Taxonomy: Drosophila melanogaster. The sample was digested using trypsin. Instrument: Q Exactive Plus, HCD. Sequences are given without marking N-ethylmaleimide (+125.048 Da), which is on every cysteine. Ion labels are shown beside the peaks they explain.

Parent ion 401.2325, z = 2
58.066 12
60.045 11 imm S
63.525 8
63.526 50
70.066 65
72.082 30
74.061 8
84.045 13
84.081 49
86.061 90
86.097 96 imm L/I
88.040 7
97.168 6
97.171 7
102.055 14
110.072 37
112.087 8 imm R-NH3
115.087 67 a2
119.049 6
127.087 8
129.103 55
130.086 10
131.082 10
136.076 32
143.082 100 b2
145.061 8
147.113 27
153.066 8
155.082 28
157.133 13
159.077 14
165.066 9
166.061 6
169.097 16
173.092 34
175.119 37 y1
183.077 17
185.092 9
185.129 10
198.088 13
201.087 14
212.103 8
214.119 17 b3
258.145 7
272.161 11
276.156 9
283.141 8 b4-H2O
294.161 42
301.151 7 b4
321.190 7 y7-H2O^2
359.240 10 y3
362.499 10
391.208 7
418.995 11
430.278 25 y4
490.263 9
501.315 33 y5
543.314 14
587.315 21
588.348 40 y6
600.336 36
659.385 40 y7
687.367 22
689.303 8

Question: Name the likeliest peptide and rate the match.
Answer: AAASAALAR
How sure: confident

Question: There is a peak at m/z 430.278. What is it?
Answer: m/z 430.278 is due to y4, that is, the last 4 residues (ALAR), charge 1+.

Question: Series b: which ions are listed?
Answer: b2, b3 and b4.

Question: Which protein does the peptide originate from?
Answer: UBX domain-containing protein 6 (amls, Q7K0S5), residues 65 to 73.

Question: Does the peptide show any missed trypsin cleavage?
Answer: Zero missed sites.